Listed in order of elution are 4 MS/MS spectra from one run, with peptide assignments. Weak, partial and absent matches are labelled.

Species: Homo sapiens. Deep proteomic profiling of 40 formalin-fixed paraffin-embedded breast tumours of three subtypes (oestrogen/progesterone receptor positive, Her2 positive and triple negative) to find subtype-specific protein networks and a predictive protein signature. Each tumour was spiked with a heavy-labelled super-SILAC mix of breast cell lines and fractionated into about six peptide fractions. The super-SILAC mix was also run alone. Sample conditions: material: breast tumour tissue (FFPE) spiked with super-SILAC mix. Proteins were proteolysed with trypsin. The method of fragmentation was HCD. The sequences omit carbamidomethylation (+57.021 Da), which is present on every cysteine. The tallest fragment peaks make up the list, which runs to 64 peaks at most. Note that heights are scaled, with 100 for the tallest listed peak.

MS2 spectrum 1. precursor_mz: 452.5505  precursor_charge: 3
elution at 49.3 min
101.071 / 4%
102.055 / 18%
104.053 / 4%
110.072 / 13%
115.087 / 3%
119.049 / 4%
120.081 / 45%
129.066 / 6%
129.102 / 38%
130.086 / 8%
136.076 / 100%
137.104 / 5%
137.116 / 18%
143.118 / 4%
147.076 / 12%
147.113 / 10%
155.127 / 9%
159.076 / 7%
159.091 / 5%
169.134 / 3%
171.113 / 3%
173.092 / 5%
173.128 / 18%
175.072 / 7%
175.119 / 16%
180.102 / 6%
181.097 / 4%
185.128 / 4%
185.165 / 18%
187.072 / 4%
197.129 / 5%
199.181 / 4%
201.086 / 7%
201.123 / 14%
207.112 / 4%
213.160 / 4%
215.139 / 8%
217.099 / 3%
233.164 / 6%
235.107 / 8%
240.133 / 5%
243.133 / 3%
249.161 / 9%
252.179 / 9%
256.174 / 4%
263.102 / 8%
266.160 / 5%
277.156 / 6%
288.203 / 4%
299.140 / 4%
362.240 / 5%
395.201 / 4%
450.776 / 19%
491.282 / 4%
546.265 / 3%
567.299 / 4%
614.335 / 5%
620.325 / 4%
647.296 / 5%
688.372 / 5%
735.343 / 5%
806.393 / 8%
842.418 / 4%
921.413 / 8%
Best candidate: SSIFDADEEKSK, probability 99%
Interpreted peaks: y1 (147.113), y3 (362.240), y4 (491.282), y5 (620.325), y6 (735.343), y7 (806.393), y8 (921.413), b2 (175.072), y1-H2O (129.102), y1-NH3 (130.086), a2 (147.076), imm(E) (102.055), imm(F) (120.081)

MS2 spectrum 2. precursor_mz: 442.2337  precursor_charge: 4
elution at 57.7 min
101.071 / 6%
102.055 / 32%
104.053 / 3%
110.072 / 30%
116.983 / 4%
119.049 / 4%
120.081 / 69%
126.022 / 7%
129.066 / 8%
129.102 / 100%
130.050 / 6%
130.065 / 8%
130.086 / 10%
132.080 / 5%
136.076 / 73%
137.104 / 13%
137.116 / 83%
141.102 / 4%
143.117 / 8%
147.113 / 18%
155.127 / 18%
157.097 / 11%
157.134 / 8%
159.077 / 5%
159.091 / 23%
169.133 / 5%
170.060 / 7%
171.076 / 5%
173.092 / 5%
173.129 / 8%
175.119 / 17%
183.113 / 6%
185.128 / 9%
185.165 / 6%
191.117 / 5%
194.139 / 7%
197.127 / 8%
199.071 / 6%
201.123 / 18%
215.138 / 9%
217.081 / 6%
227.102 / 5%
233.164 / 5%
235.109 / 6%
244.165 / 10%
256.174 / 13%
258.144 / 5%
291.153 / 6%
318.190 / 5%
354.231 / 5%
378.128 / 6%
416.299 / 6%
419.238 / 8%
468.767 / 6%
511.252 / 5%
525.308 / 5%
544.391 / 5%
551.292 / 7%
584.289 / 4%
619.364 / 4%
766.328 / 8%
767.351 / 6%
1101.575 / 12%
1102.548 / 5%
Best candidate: ITDEEELNDYKLRK, probability 99%
Interpreted peaks: y1 (147.113), y3 (416.299), y4 (544.391), y5²⁺ (354.231), y7²⁺ (468.767), y8²⁺ (525.308), b2 (215.138), y1-H2O (129.102), y1-NH3 (130.086), b2-H2O (197.127), imm(E) (102.055), imm(Y) (136.076)

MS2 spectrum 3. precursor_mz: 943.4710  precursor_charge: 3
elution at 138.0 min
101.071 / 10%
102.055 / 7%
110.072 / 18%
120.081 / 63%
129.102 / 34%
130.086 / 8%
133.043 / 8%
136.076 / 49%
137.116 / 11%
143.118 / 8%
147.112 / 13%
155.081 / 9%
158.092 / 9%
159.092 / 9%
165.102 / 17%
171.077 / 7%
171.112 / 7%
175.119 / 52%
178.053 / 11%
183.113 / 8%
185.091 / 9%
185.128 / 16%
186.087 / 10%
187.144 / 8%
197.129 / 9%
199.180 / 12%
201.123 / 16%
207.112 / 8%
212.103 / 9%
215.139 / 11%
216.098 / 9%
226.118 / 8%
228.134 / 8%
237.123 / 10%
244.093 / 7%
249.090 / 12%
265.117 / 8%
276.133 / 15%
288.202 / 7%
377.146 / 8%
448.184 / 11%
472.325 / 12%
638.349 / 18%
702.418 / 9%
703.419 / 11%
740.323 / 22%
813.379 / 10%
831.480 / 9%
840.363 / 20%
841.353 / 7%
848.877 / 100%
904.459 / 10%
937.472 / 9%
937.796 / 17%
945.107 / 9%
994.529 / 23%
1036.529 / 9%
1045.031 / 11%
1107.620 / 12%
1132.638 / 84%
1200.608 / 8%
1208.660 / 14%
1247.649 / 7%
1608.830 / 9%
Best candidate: KGYFEDRRPSANCDPFSVTEALIR, probability 90%
Interpreted peaks: y1 (175.119), y2 (288.202), y4 (472.325), y6 (702.418), y10 (1132.638), y11 (1247.649), y18²⁺ (1045.031), b6 (740.323), b14²⁺ (848.877), y1-NH3 (158.092), y18-NH3²⁺ (1036.529), b14-NH3²⁺ (840.363), p-H2O³⁺ (937.472), p-NH3³⁺ (937.796), int(VT-H2O) (183.113), int(PS) (185.091), int(AL) (185.128), int(AN) (186.087), int(VT) (201.123), imm(E) (102.055), imm(F) (120.081), imm(C(cam)) (133.043), imm(Y) (136.076)

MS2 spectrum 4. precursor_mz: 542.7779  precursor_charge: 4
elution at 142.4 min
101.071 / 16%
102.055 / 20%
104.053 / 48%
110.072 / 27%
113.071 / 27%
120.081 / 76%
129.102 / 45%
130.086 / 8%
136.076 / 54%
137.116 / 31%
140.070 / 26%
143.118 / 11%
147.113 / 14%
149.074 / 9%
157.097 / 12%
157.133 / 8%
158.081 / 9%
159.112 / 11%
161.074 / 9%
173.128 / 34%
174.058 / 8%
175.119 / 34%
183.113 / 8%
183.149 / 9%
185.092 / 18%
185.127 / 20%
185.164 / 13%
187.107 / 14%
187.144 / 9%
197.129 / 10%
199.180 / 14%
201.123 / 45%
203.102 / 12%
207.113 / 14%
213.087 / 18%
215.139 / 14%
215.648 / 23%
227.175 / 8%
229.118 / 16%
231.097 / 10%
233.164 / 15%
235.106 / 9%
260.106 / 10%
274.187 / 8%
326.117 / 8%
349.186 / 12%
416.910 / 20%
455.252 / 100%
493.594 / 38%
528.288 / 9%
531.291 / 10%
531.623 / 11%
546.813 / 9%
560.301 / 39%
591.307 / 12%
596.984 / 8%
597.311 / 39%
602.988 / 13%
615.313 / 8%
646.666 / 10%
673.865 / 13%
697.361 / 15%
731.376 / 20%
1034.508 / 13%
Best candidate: ETMQ[Deamidated]SLNDRLASYLDRVR, probability 40% / ETMQSLN[Deamidated]DRLASYLDRVR, probability 35% / ETMQSLNDRLASYLDRVR picked at isotope +1, probability 10%
Interpreted peaks, taking the likeliest candidate: y1 (175.119), y2 (274.187), y3²⁺ (215.648), y9²⁺ (546.813), y10³⁺ (416.910), y11³⁺ (455.252), y15³⁺ (602.988), y16³⁺ (646.666), b2 (231.097), y4-NH3 (528.288), y11-NH3²⁺ (673.865), b2-H2O (213.087), a1 (102.055), a2 (203.102), imm(M) (104.053), imm(Y) (136.076)